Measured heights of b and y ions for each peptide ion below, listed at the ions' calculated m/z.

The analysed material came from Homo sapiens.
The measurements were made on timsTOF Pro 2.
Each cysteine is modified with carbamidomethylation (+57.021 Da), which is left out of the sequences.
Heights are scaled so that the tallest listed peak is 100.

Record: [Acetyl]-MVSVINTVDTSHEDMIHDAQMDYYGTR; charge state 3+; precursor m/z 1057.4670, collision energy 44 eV
360.159, 35 [b3]
459.227, 58 [b4]
572.311, 34 [b5]
659.315, 100 [y5]
678.786, 77 [y11(2+)]
787.402, 49 [b7]
905.382, 53 [y7]
1300.045, 46 [y22(2+)]
1356.564, 55 [y11]
1356.587, 41 [y23(2+)]
1406.121, 86 [y24(2+)]

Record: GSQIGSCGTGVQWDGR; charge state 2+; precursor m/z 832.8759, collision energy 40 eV
273.119, 70 [b3]
533.247, 35 [y4]
661.305, 46 [y5]
760.374, 91 [y6]
817.395, 33 [y7]
848.357, 100 [b9]
975.464, 23 [y9]
1135.495, 52 [y10]
1279.548, 85 [y12]
1318.584, 24 [b13]
1392.632, 80 [y13]

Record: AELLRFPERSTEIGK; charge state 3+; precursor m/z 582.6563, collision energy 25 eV
201.087, 30 [b2]
274.158, 18 [y5(2+)]
314.171, 47 [b3]
427.255, 27 [b4]
582.306, 18 [y10(2+)]
583.356, 3 [b5]
660.357, 100 [y11(2+)]
716.899, 48 [y12(2+)]
773.441, 29 [y13(2+)]
790.442, 23 [y7]
837.962, 22 [y14(2+)]

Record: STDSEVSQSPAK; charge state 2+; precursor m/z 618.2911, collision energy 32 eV
218.150, 52 [y2]
315.203, 100 [y3]
402.235, 29 [y4]
617.325, 82 [y6]
619.257, 81 [b6]
716.394, 50 [y7]
932.468, 87 [y9]
1047.495, 45 [y10]

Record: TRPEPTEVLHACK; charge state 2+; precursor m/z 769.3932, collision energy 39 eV
258.156, 100 [b2]
378.181, 84 [y3]
484.251, 10 [b4]
515.240, 62 [y4]
628.324, 17 [y5]
682.352, 26 [b6]
727.392, 35 [y6]
811.394, 39 [b7]
910.463, 41 [b8]
1023.547, 49 [b9]
1054.535, 58 [y9]
1160.606, 44 [b10]
1231.643, 67 [b11]

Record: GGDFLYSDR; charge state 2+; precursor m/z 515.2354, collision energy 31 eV
377.178, 57 [y3]
490.230, 37 [b5]
540.241, 100 [y4]
653.325, 84 [y5]
800.394, 66 [y6]
915.421, 35 [y7]

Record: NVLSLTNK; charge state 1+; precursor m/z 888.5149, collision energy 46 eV
261.156, 72 [y2]
475.287, 63 [y4]
562.320, 83 [y5]
675.404, 100 [y6]
774.472, 66 [y7]

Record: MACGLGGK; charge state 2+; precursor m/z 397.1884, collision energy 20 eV
261.156, 53 [y3]
363.116, 55 [b3]
420.137, 52 [b4]
431.261, 52 [y5]
533.221, 100 [b5]
591.292, 51 [y6]
662.329, 80 [y7]

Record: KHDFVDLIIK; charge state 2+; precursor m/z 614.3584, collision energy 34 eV
266.161, 41 [b2]
373.281, 38 [y3]
381.188, 25 [b3]
486.365, 32 [y4]
528.257, 29 [b4]
627.325, 37 [b5]
700.460, 36 [y6]
742.352, 100 [b6]
847.529, 44 [y7]
855.436, 48 [b7]
962.556, 66 [y8]
968.520, 82 [b8]
1081.604, 12 [b9]
1099.615, 34 [y9]

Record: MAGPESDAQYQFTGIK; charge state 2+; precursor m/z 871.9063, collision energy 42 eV
317.218, 47 [y3]
418.266, 60 [y4]
486.202, 55 [b5]
573.234, 65 [b6]
693.393, 54 [y6]
759.298, 42 [b8]
856.456, 50 [y7]
984.515, 39 [y8]
1055.552, 22 [y9]
1170.579, 100 [y10]
1257.611, 43 [y11]
1611.765, 38 [y15]

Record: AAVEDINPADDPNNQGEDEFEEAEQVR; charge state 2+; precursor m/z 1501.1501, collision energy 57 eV
274.187, 54 [y2]
402.246, 63 [y3]
531.289, 89 [y4]
599.304, 54 [b6]
602.326, 51 [y5]
713.346, 32 [b7]
731.368, 49 [y6]
860.411, 70 [y7]
881.436, 75 [b9]
996.463, 48 [b10]
1007.479, 48 [y8]
1111.490, 100 [b11]
1251.549, 29 [y10]
1564.687, 42 [b15]

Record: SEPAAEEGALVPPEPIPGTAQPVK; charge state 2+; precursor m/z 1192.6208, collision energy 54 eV
343.234, 61 [y3]
456.209, 64 [b5]
542.330, 32 [y5]
585.251, 70 [b6]
714.294, 36 [b7]
771.316, 26 [b8]
797.452, 100 [y8]
842.353, 74 [b9]
955.437, 51 [b10]
1054.505, 51 [b11]
1330.737, 5 [y13]